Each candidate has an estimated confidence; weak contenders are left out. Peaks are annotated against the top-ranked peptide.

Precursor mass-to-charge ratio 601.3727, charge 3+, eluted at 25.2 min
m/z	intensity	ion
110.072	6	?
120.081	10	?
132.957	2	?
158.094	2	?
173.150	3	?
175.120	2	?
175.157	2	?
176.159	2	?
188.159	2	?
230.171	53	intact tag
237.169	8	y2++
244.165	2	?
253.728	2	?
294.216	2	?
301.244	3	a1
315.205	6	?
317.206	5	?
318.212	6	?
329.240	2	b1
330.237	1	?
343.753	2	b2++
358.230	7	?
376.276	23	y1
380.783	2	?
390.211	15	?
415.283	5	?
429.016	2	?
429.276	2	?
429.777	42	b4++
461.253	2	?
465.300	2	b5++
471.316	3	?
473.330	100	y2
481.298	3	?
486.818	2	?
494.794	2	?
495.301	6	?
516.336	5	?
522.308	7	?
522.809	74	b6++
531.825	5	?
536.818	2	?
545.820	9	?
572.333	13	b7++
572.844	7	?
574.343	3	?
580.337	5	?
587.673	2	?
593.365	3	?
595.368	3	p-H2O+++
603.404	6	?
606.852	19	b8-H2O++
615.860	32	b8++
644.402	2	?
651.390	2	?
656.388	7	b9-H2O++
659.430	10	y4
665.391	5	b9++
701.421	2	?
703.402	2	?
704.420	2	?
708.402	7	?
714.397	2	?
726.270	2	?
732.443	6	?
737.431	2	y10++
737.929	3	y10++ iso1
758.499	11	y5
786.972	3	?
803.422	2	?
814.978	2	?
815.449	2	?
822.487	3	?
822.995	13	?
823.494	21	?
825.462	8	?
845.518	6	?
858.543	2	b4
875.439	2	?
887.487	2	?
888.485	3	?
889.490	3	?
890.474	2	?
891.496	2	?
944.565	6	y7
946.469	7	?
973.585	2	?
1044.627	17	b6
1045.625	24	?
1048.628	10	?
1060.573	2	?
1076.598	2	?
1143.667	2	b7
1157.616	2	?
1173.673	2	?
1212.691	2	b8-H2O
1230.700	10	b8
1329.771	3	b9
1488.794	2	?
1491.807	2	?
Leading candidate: [TMT6plex]-VK[TMT6plex]GDADVSVPK[TMT6plex]
Probability correct: 0.99
Modified residues: a TMT 6/10/11-plex tag on the N-terminus, a TMT 6/10/11-plex tag on K2 and a TMT 6/10/11-plex tag on K11
Formula: C72[13C]12H143N16[15N]3O23
Mass error: +2.5 ppm
Matched intensity: 59%
Cleavages seen: 9 of 10
Taxon: Homo sapiens
Residues the ladder does not order: G3-D4

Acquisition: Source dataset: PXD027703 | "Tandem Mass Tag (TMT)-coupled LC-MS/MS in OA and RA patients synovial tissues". Organism: Homo sapiens. Sample details: run type: fraction series; material: synovial tissue; mixed groups: rheumatoid arthritis pools and osteoarthritis pools; extract: high pH reversed-phase peptide fraction. Digestion enzyme: trypsin. Note that the data were acquired on Q Exactive with HCD fragmentation.